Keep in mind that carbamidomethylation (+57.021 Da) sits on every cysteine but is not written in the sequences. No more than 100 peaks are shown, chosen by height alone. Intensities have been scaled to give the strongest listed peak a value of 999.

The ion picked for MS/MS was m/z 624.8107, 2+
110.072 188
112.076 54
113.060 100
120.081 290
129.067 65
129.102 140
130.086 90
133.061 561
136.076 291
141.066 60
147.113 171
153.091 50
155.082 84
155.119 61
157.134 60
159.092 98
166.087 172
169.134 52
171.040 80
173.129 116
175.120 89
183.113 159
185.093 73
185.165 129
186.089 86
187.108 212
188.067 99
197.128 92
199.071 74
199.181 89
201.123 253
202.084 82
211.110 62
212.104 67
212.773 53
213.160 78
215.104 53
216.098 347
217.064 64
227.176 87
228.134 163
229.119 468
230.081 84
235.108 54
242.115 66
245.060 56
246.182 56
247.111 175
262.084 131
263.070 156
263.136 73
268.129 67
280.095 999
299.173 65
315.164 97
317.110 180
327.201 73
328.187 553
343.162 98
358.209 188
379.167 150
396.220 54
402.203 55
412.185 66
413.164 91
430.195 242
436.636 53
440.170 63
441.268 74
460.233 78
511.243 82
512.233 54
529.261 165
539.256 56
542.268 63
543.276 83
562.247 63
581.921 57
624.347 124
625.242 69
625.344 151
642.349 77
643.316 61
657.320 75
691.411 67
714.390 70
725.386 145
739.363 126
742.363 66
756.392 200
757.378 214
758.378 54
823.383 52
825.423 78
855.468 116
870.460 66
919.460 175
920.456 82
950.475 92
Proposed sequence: LDVLSNDLVM[+15.9949]N (0.99)
PTMs: oxidation on M10
Formula: C52H89N13O20S
Calculated monoisotopic mass: 1247.6068 Da
Mass error: +0.1 ppm
Bonds covered: 8 of 10
Taxon: Homo sapiens
Residues the ladder does not order: L1-D2, S5-N6
Assigned peaks: y2 (280.095), y1 (133.061), b3 (328.187), b2 (229.119), y2-64 (216.098), a2 (201.123), internal-LSND (430.195), b7 (757.378), internal-SND (317.110), y2-17 (263.070), y3 (379.167), y2-18 (262.084), b7-18 (739.363), internal-NDL (343.162), y3-64 (315.164), y5-64 (543.276), b6 (642.349), y6-64 (657.320), b4 (441.268), b8 (870.460), b2-18 (211.110), b7 iso1 (758.378)

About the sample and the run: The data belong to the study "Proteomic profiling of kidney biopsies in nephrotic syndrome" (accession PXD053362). This one is from Homo sapiens. The proteins underwent trypsin digestion. The instrument was Orbitrap Exploris 480, and the fragmentation method was HCD.